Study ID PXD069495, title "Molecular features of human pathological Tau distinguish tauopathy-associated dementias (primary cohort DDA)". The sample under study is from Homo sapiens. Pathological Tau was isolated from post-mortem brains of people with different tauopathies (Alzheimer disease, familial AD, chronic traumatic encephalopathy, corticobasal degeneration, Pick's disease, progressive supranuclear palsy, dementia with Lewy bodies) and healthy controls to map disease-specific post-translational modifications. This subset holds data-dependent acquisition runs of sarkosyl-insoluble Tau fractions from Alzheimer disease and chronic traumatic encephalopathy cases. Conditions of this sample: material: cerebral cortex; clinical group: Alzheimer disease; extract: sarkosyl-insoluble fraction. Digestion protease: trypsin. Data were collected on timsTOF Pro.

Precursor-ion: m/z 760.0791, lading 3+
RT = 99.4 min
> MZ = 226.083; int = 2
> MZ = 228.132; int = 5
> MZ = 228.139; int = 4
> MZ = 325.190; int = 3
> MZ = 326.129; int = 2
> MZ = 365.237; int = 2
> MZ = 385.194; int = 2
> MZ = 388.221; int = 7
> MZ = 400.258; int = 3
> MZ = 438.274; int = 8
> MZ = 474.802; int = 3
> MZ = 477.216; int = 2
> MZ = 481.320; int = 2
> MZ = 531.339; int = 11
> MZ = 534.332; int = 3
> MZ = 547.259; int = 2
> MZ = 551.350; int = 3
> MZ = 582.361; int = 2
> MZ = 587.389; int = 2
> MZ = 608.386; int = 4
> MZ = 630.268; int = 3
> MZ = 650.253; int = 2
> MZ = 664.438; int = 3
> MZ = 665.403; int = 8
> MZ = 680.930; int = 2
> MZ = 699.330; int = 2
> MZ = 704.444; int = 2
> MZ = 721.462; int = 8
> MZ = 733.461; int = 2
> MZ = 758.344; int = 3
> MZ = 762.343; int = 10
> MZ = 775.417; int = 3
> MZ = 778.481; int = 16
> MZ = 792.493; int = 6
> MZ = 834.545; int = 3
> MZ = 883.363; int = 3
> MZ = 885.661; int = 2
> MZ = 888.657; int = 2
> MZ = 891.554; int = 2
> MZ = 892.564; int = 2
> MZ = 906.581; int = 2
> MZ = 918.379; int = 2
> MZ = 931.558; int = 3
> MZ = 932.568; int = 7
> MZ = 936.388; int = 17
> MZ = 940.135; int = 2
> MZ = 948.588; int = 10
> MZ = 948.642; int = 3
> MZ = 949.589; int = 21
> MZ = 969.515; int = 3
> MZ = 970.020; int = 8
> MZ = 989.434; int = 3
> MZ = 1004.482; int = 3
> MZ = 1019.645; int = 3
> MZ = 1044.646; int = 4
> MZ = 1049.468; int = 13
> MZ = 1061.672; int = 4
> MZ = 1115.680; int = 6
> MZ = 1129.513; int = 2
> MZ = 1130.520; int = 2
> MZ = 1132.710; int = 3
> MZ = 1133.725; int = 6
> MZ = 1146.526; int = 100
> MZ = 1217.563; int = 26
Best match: LNLPINIIGLAPLC(pam)ENMPSGK - secure, 99%
Chemical formula: C101H172N26O29S2
Calculated mass: 2277.2225 Da
Matched intensity: 63%
Taxon: Homo sapiens
Precursor neutral mass: 2277.215 Da
Order not shown by the fragments: L1-N2, E15-M17, P18-K21
Ions assigned:
> MZ = 226.083; int = 2; id = unassigned
> MZ = 228.132; int = 5; id = b2
> MZ = 228.139; int = 4; id = unassigned
> MZ = 325.190; int = 3; id = unassigned
> MZ = 326.129; int = 2; id = unassigned
> MZ = 365.237; int = 2; id = unassigned
> MZ = 385.194; int = 2; id = unassigned
> MZ = 388.221; int = 7; id = y4
> MZ = 400.258; int = 3; id = unassigned
> MZ = 438.274; int = 8; id = b4
> MZ = 474.802; int = 3; id = unassigned
> MZ = 477.216; int = 2; id = unassigned
> MZ = 481.320; int = 2; id = unassigned
> MZ = 531.339; int = 11; id = unassigned
> MZ = 534.332; int = 3; id = b5-NH3
> MZ = 547.259; int = 2; id = unassigned
> MZ = 551.350; int = 3; id = b5
> MZ = 582.361; int = 2; id = unassigned
> MZ = 587.389; int = 2; id = unassigned
> MZ = 608.386; int = 4; id = unassigned
> MZ = 630.268; int = 3; id = unassigned
> MZ = 650.253; int = 2; id = unassigned
> MZ = 664.438; int = 3; id = unassigned
> MZ = 665.403; int = 8; id = b6
> MZ = 680.930; int = 2; id = unassigned
> MZ = 699.330; int = 2; id = unassigned
> MZ = 704.444; int = 2; id = unassigned
> MZ = 721.462; int = 8; id = unassigned
> MZ = 733.461; int = 2; id = unassigned
> MZ = 758.344; int = 3; id = unassigned
> MZ = 762.343; int = 10; id = y7
> MZ = 775.417; int = 3; id = unassigned
> MZ = 778.481; int = 16; id = b7
> MZ = 792.493; int = 6; id = unassigned
> MZ = 834.545; int = 3; id = unassigned
> MZ = 883.363; int = 3; id = unassigned
> MZ = 885.661; int = 2; id = unassigned
> MZ = 888.657; int = 2; id = unassigned
> MZ = 891.554; int = 2; id = b8
> MZ = 892.564; int = 2; id = b8 iso1
> MZ = 906.581; int = 2; id = unassigned
> MZ = 918.379; int = 2; id = y8-H2O
> MZ = 931.558; int = 3; id = b9-NH3
> MZ = 932.568; int = 7; id = unassigned
> MZ = 936.388; int = 17; id = y8
> MZ = 940.135; int = 2; id = unassigned
> MZ = 948.588; int = 10; id = b9
> MZ = 948.642; int = 3; id = unassigned
> MZ = 949.589; int = 21; id = unassigned
> MZ = 969.515; int = 3; id = y18(2+)
> MZ = 970.020; int = 8; id = unassigned
> MZ = 989.434; int = 3; id = unassigned
> MZ = 1004.482; int = 3; id = unassigned
> MZ = 1019.645; int = 3; id = unassigned
> MZ = 1044.646; int = 4; id = b10-NH3
> MZ = 1049.468; int = 13; id = y9
> MZ = 1061.672; int = 4; id = b10
> MZ = 1115.680; int = 6; id = b11-NH3
> MZ = 1129.513; int = 2; id = y10-NH3
> MZ = 1130.520; int = 2; id = y10-NH3 iso1
> MZ = 1132.710; int = 3; id = b11
> MZ = 1133.725; int = 6; id = unassigned
> MZ = 1146.526; int = 100; id = y10
> MZ = 1217.563; int = 26; id = y11